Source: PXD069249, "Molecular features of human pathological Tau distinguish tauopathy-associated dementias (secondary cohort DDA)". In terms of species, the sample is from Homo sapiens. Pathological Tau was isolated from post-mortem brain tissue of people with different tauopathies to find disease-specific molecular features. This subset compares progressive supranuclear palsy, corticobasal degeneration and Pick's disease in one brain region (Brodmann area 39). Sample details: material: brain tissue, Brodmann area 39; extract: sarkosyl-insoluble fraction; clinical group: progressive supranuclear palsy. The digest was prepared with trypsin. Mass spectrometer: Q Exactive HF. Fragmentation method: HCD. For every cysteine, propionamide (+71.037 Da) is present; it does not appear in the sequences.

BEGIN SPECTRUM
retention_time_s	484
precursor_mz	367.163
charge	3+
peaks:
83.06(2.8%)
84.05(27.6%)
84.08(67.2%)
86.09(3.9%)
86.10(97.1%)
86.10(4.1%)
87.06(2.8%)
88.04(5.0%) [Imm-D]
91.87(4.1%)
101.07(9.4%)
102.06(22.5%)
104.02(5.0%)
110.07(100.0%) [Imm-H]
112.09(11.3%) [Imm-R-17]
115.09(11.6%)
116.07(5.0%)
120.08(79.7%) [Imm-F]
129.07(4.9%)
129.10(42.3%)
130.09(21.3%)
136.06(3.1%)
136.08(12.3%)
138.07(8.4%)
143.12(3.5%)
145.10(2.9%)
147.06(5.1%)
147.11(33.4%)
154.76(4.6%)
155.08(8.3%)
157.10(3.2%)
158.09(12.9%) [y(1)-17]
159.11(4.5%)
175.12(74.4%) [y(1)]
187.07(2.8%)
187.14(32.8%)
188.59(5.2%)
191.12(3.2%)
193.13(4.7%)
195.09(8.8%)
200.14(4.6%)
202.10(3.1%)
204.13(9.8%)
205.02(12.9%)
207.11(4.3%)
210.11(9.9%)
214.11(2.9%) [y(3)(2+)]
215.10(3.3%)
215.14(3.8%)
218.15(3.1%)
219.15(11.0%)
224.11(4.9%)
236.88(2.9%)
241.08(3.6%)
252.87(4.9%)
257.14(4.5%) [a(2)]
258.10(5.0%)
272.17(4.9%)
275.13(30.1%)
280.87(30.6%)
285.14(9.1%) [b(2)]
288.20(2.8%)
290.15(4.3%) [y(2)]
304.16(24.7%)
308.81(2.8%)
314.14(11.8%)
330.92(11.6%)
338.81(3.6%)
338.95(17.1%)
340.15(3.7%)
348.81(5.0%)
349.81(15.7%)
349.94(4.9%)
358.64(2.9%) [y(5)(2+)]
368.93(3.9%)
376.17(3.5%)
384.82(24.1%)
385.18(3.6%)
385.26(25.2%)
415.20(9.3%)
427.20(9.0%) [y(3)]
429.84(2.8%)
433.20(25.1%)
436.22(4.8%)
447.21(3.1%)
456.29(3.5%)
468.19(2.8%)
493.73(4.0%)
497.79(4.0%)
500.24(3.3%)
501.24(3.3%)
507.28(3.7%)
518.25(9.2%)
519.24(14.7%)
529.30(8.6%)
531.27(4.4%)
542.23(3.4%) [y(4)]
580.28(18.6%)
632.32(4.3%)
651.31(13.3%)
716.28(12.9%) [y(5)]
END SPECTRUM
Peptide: HFVCDHDR (0.99)
Theoretical neutral mass: 1098.4665 Da | Backbone bonds with an ion: 6 of 7 | Protein: Prolow-density lipoprotein receptor-related protein 1 (LRP1, Q07954) | Residues whose order the peaks leave open: H1-F2